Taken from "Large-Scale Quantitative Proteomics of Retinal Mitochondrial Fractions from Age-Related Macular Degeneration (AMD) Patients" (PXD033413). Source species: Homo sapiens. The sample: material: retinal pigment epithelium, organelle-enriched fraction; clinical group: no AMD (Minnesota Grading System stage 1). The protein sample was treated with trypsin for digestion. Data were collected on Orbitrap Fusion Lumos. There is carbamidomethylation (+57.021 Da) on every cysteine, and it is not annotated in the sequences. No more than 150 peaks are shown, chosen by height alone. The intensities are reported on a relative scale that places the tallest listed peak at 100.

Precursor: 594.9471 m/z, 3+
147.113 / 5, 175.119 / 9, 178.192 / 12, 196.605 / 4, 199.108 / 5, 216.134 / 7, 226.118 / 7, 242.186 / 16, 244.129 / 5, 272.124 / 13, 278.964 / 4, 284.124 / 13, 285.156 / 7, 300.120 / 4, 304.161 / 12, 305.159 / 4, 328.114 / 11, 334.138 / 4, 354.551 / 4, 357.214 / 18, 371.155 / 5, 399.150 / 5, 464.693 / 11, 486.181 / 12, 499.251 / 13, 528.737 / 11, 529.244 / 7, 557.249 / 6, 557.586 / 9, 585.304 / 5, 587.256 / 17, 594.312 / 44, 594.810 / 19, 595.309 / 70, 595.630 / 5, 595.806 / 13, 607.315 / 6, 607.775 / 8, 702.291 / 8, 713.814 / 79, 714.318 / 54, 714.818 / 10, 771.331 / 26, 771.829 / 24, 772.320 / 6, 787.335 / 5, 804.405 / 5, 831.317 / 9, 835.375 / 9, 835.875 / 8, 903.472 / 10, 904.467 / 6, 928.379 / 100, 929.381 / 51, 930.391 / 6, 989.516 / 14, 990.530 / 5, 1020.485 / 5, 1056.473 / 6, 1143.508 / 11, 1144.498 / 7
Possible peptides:
#1 IKDPDASKPEDWD[-18.0106]ER | probable, 85%
#2 anything else | outside chance, 15%
Modifications: dehydration on D13 | Formula: C77H115N21O28 | Calculated monoisotopic mass: 1781.8220 Da | Intensity explained: 64% | Bond coverage: 11 of 14 | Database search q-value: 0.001 | Species: Homo sapiens | Observed mass: 1781.819 Da
What each peak is:
ion	m/z
y1	175.119
internal SK	216.134
b2	242.186
internal KD	244.129
internal PDA	284.124
y2	304.161
internal DPD	328.114
b3	357.214
internal PDAS	371.155
internal DPDA	399.150
y7^2	464.693
internal PDASK	499.251
y8^2	528.737
y8^2 13C	529.244
y14^3	557.249
y14^3 13C	557.586
y4	587.256
y10^2	607.775
y5	702.291
y12^2	713.814
y12^2 13C	714.318
y12^2 13C2	714.818
y13^2	771.331
y13^2 13C	771.829
y14^2	835.375
y14^2 13C	835.875
y7	928.379
y7 13C	929.381
y7 13C2	930.391
y8	1056.473
y9	1143.508